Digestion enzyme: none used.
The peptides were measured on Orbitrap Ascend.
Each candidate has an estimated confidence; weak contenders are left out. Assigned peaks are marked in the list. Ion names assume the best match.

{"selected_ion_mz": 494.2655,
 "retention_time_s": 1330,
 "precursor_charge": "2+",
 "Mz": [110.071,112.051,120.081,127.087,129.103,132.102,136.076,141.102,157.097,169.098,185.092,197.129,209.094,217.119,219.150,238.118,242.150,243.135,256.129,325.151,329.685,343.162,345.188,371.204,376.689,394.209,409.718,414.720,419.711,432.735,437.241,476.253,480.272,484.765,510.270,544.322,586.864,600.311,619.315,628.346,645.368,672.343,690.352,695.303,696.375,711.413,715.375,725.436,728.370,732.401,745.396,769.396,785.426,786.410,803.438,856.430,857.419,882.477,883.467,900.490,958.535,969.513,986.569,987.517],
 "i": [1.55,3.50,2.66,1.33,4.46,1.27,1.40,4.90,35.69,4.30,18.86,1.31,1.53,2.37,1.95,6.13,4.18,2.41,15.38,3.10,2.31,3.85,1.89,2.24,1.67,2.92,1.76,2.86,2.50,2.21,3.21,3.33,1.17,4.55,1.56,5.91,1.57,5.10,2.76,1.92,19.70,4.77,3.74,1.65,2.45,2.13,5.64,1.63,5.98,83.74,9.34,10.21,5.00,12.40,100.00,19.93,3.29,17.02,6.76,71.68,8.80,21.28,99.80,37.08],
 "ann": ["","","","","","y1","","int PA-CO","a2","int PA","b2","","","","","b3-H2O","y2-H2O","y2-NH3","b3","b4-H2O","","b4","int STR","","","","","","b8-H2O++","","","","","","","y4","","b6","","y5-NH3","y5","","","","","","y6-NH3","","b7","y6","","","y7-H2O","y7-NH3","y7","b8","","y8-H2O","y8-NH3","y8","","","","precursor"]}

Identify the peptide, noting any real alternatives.
SPASTRQQI, 99%

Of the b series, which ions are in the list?
b2, b3, b4, b6, b7 and b8.

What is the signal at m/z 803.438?
m/z: 803.438 | Ion: y7 | Description: the last 7 residues (ASTRQQI), charge 1+

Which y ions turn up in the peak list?
y1, y4, y5, y6, y7 and y8.

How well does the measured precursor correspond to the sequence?
Taking 494.2645 as the calculated m/z, the error equals +2.0 ppm.